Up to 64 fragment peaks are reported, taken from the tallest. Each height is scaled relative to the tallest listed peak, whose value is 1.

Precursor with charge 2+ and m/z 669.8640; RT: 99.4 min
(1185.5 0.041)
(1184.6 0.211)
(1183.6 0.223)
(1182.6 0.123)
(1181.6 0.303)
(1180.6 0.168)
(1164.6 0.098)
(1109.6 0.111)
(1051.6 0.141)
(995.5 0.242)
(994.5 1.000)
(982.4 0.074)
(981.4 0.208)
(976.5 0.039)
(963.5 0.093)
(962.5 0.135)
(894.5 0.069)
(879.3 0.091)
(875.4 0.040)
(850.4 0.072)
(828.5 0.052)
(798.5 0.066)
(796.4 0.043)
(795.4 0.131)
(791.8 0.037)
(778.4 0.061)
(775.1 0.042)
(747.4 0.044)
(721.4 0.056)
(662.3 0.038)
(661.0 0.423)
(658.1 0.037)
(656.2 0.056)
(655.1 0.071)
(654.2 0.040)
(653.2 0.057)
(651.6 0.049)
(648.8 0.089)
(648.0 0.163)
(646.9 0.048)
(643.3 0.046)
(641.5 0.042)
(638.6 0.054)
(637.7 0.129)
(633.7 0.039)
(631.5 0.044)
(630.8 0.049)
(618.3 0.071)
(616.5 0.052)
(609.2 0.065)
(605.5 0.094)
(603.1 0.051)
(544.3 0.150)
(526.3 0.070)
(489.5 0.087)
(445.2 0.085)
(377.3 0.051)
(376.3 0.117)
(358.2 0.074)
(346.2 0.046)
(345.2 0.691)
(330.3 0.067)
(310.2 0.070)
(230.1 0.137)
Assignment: [TMT6plex]-QSVSFTDGLR (confidence 99%)
PTMs: a TMT 6/10/11-plex tag on the N-terminus | Elemental formula: C55[13C]4H96N15[15N]O19 | Theoretical neutral mass: 1337.7142 Da | Error: -0.6 ppm | Matched intensity: 49% | Bond coverage: 7 of 9 | Protein match: FERM, ARHGEF and pleckstrin domain-containing protein 2 (Farp2, Q91VS8) | Protein's organism: Mus musculus
What each peak is: 345.2 = y3, 795.4 = y7, 894.5 = y8, 981.4 = y9, 358.2 = b1, 445.2 = b2, 544.3 = b3, 631.5 = b4, 994.5 = b7, 1051.6 = b8, 1164.6 = b9, 526.3 = b3-H2O, 976.5 = b7-H2O, 330.3 = a1, 661.0 = parent-H2O²⁺, 796.4 = y7 13C, 982.4 = y9 13C, 995.5 = b7 13C

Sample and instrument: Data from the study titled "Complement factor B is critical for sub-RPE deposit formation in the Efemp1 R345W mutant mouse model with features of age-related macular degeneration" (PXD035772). Derived from Mus musculus. The digestion used trypsin. For these measurements the instrument was Orbitrap Fusion Lumos and fragmentation was done by CID. Fragment masses are of low resolution, good to about 0.5 m/z.